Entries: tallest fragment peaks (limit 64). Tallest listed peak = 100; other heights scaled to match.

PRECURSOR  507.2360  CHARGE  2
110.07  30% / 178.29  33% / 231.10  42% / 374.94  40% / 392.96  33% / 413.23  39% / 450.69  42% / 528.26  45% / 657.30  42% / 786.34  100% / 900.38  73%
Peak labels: 110.07 is imm. H; 413.23 is y3; 450.69 is y7++; 528.26 is y4; 657.30 is y5; 786.34 is y6; 900.38 is y7
Candidate: INEEDHTR (prob. 99%)
PTMs: none
Chemical formula: C40H64N14O17
Theoretical neutral mass: 1012.4574 Da
Error: +0.1 ppm
Share of listed intensity explained: 71%
Bond coverage: 5 of 7
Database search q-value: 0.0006
Protein: Creatine kinase S-type, mitochondrial (Ckmt2, Q6P8J7)
Position in protein: 263-270
Species: Mus musculus
Neutral mass: 1012.457 Da
Stretches of unproven order: H6-R8

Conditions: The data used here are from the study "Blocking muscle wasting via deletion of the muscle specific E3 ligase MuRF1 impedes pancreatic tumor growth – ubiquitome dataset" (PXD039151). The sample was taken from Mus musculus. Conditions of this sample: material: tibialis anterior muscle (pooled); extract: diGly (K-ε-GG) ubiquitin remnant peptide enrichment. The protease used was trypsin. Run on Orbitrap Fusion Lumos, fragmented with HCD.